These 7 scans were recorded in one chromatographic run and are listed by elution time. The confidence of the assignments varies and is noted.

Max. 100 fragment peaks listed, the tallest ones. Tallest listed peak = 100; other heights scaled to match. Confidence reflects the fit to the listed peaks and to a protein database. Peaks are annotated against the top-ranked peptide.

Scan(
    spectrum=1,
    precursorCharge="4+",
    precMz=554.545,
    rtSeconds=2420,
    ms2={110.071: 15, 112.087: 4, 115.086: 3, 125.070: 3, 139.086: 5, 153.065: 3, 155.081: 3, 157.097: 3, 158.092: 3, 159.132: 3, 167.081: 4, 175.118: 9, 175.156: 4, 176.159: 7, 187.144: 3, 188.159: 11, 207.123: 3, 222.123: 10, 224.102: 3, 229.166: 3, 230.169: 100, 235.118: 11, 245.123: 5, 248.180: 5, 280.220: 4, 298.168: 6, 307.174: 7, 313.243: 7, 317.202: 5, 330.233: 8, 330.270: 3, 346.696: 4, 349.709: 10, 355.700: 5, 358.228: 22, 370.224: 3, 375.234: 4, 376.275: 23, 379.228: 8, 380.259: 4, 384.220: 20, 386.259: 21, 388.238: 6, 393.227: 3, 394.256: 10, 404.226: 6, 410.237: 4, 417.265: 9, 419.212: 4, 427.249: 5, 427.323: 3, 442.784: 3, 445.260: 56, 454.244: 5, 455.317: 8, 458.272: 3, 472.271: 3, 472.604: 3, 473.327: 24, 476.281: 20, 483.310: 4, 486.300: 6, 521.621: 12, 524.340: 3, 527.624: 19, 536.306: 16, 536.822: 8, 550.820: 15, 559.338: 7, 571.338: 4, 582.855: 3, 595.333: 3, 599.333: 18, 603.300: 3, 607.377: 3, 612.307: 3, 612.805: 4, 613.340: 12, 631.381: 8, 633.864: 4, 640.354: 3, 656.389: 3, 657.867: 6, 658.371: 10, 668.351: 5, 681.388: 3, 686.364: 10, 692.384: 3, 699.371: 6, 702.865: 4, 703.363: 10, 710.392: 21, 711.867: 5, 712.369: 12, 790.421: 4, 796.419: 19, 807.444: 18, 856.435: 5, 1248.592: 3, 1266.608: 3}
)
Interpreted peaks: 230.169: intact tag | 445.260: b2 | 358.228: b1 | 710.392: y6 | 476.281: y4 | 599.333: b4 | 807.444: y7 | 110.071: imm H | 613.340: y5 | 686.364: b5 | 658.371: a5 | 175.118: y1 | 417.265: a2 | 330.233: a1 | 631.381: y9^2+ | 307.174: y5^2+ | 298.168: y5-H2O^2+ | 404.226: y7^2+ | 856.435: b7-H3PO4 | 355.700: y6^2+ | 245.123: y2-NH3 | 427.249: b2-H2O | 668.351: b5-H2O | 375.234: y3 | 790.421: y7-NH3 | 346.696: y6-H2O^2+ | 571.338: a4 | 112.087: imm R-NH3 | 458.272: y4-H2O | 595.333: y5-H2O | 582.855: y8^2+ | 158.092: y1-NH3 | 692.384: y6-H2O
Top hit: [TMT6plex]-QSPGSTS[Phospho]PK[TMT6plex]PPHTLSR
Chance of being right: 85%
Lower-ranked matches: [TMT6plex]-QSPGST[Phospho]SPK[TMT6plex]PPHTLSR (10%)

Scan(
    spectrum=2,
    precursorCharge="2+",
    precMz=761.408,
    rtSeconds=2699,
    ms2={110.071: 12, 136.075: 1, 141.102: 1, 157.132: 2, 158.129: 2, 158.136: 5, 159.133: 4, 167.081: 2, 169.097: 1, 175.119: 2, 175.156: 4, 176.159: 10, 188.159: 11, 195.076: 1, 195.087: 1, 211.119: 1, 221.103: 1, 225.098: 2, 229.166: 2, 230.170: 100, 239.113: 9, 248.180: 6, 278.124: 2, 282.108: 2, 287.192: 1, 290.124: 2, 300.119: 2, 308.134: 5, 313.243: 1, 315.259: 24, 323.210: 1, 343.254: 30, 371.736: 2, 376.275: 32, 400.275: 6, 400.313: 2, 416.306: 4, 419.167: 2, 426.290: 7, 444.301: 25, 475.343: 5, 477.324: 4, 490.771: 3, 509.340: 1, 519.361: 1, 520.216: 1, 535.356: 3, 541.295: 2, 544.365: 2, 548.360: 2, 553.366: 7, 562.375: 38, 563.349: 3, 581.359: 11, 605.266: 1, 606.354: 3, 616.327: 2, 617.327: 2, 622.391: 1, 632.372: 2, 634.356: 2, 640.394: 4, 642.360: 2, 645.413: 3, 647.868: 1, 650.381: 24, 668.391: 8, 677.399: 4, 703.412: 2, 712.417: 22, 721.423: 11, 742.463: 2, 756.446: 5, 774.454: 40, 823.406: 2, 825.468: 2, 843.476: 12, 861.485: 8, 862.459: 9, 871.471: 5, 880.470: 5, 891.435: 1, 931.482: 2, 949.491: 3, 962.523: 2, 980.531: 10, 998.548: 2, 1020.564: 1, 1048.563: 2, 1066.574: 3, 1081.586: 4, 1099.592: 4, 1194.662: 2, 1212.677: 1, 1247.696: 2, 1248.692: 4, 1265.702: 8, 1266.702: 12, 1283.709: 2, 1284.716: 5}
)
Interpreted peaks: 230.170: intact tag | 774.454: y5 | 562.375: y3 | 376.275: y1 | 343.254: b1 | 444.301: b2 | 315.259: a1 | 650.381: b4-H3PO4 | 712.417: p-H3PO4^2+ | 843.476: y6-H3PO4 | 110.071: imm H | 581.359: b3 | 980.531: y7-H3PO4 | 239.113: TH internal | 862.459: b6-H3PO4 | 553.366: a3 | 426.290: b2-H2O | 475.343: y2 | 756.446: y5-H2O | 416.306: a2 | 677.399: y4 | 1081.586: y8-H3PO4 | 490.771: y7-H3PO4^2+ | 563.349: b3-H2O | 949.491: b7-H3PO4 | 544.365: y3-H2O | 1048.563: b8-H3PO4 | 300.119: PDS internal | 541.295: y8-H3PO4^2+ | 282.108: PDS-H2O internal | 211.119: TH-CO internal | 221.103: TH-H2O internal
Top hit: [TMT6plex]-ITHS[Phospho]PDSVK[TMT6plex]
Chance of being right: 99%

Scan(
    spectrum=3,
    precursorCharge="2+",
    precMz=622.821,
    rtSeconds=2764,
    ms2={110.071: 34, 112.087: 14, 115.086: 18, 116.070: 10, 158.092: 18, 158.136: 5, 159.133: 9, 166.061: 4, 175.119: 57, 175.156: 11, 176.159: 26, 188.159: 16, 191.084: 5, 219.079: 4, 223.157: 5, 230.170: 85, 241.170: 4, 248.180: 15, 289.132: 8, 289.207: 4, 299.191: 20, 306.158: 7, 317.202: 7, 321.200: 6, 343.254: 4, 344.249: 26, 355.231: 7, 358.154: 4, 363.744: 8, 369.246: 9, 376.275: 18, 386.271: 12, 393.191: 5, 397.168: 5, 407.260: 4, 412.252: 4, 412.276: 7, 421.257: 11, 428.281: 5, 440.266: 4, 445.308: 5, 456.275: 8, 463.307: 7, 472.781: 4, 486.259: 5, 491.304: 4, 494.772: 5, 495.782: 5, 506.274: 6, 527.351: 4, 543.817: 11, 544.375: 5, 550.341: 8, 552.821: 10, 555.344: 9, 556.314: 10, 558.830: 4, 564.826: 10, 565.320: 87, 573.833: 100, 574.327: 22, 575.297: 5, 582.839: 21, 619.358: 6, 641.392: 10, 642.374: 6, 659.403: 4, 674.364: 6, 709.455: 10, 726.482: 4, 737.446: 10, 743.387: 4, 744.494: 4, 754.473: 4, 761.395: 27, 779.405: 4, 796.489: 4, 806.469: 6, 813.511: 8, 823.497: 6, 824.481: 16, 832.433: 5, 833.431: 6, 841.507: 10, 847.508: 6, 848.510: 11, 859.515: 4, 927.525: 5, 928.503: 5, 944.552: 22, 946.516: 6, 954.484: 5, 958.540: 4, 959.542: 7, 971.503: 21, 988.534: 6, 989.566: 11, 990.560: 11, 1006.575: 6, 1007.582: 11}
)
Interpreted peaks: 573.833: p-H3PO4^2+ | 230.170: intact tag | 175.119: y1 | 761.395: y7-H3PO4 | 158.092: y1-NH3 | 112.087: imm R-NH3 | 386.271: b1 | 421.257: b6-H3PO4^2+ | 841.507: b6-H3PO4 | 641.392: b4-H3PO4 | 555.344: b3-NH3 | 289.132: y2-NH3 | 456.275: b2-NH3 | 306.158: y2 | 506.274: y4 | 674.364: y6-H3PO4 | 321.200: b4-H3PO4^2+ | 575.297: y5-H3PO4 | 445.308: a2 | 544.375: a3 | 393.191: y3 | 754.473: b5-H3PO4
Top hit: [TMT6plex]-RSVS[Phospho]LSMR
Chance of being right: 98%

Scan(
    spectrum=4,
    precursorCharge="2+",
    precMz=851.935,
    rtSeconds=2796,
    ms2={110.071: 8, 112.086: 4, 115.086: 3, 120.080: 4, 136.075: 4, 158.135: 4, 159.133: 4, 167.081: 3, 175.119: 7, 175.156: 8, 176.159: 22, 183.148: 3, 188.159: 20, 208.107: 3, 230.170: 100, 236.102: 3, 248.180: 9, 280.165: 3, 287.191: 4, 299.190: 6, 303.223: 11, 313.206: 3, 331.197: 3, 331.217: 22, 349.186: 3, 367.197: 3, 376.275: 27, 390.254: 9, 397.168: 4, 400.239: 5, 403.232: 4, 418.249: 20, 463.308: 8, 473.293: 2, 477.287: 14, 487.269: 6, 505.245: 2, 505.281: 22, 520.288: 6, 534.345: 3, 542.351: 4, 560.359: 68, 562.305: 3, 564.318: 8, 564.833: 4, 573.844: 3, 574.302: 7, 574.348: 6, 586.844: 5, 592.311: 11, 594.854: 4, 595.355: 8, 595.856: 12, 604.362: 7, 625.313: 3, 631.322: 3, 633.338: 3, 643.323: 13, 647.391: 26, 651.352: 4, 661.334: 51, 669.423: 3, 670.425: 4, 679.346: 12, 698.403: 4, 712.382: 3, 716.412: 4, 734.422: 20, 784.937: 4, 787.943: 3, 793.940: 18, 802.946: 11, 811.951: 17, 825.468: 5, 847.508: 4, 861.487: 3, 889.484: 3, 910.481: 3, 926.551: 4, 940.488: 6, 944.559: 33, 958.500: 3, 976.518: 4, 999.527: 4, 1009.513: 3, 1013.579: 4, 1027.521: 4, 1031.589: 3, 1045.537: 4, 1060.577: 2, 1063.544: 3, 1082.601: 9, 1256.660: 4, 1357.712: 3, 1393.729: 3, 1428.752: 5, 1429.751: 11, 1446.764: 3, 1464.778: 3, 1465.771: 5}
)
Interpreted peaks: 230.170: intact tag | 560.359: y3 | 661.334: b5-H3PO4 | 944.559: y7 | 376.275: y1 | 647.391: y4 | 331.217: b1 | 505.281: b3 | 418.249: b2 | 734.422: y5 | 477.287: a3 | 802.946: p-H3PO4^2+ | 303.223: a1 | 592.311: b4 | 390.254: a2 | 463.308: y2 | 564.318: a4 | 574.302: b4-H2O | 487.269: b3-H2O | 400.239: b2-H2O | 716.412: y5-H2O | 1045.537: b9-H3PO4 | 847.508: y6 | 926.551: y7-H2O | 1013.579: y8-H3PO4 | 542.351: y3-H2O | 958.500: b8-H3PO4
Top hit: [TMT6plex]-TSSSS[Phospho]PLSSPSK[TMT6plex]
Chance of being right: 95%

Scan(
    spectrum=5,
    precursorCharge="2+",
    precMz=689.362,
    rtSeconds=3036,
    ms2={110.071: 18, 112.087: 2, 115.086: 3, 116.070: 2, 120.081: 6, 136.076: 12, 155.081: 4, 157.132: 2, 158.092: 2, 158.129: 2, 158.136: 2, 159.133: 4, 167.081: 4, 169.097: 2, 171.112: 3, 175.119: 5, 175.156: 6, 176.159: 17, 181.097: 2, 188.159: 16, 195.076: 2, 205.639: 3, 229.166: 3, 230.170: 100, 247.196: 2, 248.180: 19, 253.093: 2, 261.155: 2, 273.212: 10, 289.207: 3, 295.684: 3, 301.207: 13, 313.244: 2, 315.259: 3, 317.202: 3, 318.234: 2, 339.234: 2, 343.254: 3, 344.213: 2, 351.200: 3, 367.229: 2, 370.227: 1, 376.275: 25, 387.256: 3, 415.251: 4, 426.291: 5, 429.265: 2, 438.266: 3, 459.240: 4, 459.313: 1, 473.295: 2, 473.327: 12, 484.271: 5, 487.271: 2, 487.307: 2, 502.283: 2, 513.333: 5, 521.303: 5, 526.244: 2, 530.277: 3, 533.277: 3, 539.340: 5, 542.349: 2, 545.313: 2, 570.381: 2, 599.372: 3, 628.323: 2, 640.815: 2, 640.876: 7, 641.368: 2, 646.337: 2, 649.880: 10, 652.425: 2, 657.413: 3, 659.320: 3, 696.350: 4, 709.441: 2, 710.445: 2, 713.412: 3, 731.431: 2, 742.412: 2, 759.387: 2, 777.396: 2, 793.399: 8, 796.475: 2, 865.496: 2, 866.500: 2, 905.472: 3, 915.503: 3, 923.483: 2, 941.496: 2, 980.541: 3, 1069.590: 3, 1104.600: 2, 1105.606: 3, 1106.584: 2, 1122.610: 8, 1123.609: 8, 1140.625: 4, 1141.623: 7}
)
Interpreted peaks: 230.170: intact tag | 376.275: y1 | 301.207: b1 | 136.076: imm Y | 273.212: a1 | 484.271: b3-H3PO4 | 539.340: y2 | 415.251: b2 | 387.256: a2 | 628.323: b5-H3PO4 | 796.475: y5 | 709.441: y4 | 652.425: y3 | 865.496: y6-H3PO4
Top hit: [TMT6plex]-ANS[Phospho]SGLYK[TMT6plex]
Chance of being right: 80%
Lower-ranked matches: [TMT6plex]-ANSS[Phospho]GLYK[TMT6plex] (20%)

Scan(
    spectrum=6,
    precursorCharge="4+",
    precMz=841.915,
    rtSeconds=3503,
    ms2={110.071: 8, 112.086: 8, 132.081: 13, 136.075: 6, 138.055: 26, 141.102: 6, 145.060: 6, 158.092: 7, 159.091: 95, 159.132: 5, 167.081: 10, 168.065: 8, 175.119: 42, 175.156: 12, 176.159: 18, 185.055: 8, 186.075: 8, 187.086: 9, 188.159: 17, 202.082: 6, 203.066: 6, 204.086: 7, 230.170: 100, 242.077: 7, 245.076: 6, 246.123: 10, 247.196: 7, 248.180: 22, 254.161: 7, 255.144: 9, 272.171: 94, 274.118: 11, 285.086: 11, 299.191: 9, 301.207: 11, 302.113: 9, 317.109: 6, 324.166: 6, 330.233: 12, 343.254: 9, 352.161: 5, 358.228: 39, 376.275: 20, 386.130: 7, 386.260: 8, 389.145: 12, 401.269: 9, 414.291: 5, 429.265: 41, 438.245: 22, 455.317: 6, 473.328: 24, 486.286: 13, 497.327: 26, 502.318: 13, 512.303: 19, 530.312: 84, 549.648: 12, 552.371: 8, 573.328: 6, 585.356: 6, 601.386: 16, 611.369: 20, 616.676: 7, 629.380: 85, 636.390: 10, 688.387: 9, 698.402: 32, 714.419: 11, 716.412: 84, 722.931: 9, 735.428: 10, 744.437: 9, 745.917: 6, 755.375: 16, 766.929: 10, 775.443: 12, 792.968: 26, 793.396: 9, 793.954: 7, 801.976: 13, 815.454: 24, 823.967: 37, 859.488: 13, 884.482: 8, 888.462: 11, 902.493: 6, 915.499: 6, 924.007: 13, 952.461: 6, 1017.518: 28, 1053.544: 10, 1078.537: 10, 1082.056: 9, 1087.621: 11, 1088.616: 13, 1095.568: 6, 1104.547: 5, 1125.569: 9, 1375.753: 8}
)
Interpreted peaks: 230.170: intact tag | 159.091: imm W | 272.171: y2 | 629.380: b4 | 716.412: b5 | 530.312: b3 | 175.119: y1 | 429.265: b2 | 358.228: b1 | 823.967: y13-H3PO4^2+ | 698.402: b5-H2O | 1017.518: b7 | 438.245: y4-H3PO4 | 611.369: b4-H2O | 512.303: b3-H2O | 601.386: a4 | 755.375: y7-H3PO4 | 859.488: y14-H3PO4^2+ | 924.007: y15-H3PO4^2+ | 502.318: a3 | 775.443: y12-H3PO4^2+ | 389.145: SWD internal | 330.233: a1 | 274.118: SW internal | 246.123: SW-CO internal | 1053.544: y18-H3PO4^2+ | 255.144: y2-NH3 | 1082.056: y19-H3PO4^2+ | 1125.569: y20-H3PO4^2+ | 401.269: a2 | 302.113: WD internal | 884.482: b6-H2O | 552.371: PPK[TMT6plex] internal | 185.055: DS-H2O internal | 112.086: imm R-NH3 | 254.161: y2-H2O | 158.092: y1-NH3 | 202.082: SGG internal | 902.493: b6 | 203.066: DS internal | 317.109: DSGG internal | 145.060: SG internal | 245.076: DE internal | 1095.568: y10-H3PO4 | 455.317: PK[TMT6plex] internal | 136.075: imm Y | 1104.547: b8
Top hit: [TMT6plex]-QATVSWDSGGSDEAPPK[TMT6plex]PSRPGYPS[Phospho]PR
Chance of being right: 99%

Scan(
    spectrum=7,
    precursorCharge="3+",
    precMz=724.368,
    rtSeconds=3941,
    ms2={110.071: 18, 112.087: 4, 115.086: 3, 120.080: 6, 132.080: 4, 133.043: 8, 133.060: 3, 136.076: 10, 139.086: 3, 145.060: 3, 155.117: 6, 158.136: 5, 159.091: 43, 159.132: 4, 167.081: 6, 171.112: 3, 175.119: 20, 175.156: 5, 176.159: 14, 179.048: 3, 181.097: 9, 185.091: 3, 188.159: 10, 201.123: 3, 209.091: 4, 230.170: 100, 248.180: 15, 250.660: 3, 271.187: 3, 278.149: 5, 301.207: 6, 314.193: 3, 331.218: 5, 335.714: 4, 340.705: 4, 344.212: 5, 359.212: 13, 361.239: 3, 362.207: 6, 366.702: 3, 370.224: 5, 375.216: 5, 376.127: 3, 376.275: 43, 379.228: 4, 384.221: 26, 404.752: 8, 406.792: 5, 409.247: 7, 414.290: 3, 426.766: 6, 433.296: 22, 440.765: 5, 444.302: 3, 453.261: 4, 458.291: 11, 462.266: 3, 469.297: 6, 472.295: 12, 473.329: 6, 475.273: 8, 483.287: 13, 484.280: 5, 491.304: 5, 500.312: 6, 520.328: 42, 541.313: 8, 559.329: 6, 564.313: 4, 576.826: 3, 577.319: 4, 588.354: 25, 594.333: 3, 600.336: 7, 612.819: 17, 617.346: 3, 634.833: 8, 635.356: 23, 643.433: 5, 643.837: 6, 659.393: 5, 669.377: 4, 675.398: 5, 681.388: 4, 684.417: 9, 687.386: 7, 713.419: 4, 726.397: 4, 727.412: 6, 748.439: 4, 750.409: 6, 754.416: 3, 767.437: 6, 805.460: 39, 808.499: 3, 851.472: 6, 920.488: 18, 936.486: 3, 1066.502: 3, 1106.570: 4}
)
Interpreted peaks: 230.170: intact tag | 376.275: y1 | 159.091: imm W | 520.328: y3 | 805.460: y6 | 384.221: b5-H3PO4^2+ | 635.356: y4 | 433.296: y2 | 920.488: y7 | 483.287: b2-NH3 | 634.833: b9-H3PO4^2+ | 500.312: b2 | 767.437: b5-H3PO4 | 484.280: b7-H3PO4^2+ | 440.765: b6-H3PO4^2+ | 344.212: b1 | 748.439: y5 | 577.319: b8-H3PO4^2+ | 1106.570: y8 | 340.705: b4-H3PO4^2+ | 112.087: imm R-NH3 | 250.660: b2^2+ | 617.346: y4-H2O
Top hit: [TMT6plex]-NRPT[Phospho]SISWDGLDSGK[TMT6plex]
Chance of being right: 50%
Lower-ranked matches: [TMT6plex]-NRPTS[Phospho]ISWDGLDSGK[TMT6plex] (50%)

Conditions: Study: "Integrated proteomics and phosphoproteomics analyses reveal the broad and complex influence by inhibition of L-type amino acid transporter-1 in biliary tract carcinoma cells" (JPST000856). The sample under study is from Homo sapiens. Experimental condition: strain: KKU-100; material: biliary tract cancer cells; extract: IMAC phosphopeptide enrichment. The protease used was trypsin. Spectra from Q Exactive.